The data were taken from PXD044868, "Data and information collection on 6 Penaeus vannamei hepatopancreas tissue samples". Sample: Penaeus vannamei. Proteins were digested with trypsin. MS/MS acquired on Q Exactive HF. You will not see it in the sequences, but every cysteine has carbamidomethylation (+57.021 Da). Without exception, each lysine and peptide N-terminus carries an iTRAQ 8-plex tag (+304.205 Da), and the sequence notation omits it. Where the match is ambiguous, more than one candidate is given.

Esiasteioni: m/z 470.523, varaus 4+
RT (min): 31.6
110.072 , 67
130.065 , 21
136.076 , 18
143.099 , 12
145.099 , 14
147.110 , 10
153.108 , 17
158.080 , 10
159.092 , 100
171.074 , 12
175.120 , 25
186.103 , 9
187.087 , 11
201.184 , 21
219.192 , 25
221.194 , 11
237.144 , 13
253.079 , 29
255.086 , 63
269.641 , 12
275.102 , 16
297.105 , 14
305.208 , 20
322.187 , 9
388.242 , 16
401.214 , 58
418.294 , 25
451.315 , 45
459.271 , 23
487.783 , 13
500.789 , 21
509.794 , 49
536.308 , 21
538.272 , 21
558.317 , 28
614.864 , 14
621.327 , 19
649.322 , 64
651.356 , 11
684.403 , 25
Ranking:
- REVVETPLLHPER	99%
Bonds covered: 7 of 12 | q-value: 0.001 | Species: Penaeus vannamei | Specificity: one end was not made by the enzyme | Stretches of unproven order: R1-E5, P11-E12
Fragment matches:
immonium H 110.072
y3 401.214
b6++ 509.794
b7++ 558.317
y1 175.120
b5++ 459.271
b6-H2O++ 500.789
y4 538.272
b8++ 614.864
y4++ 269.641
y5 651.356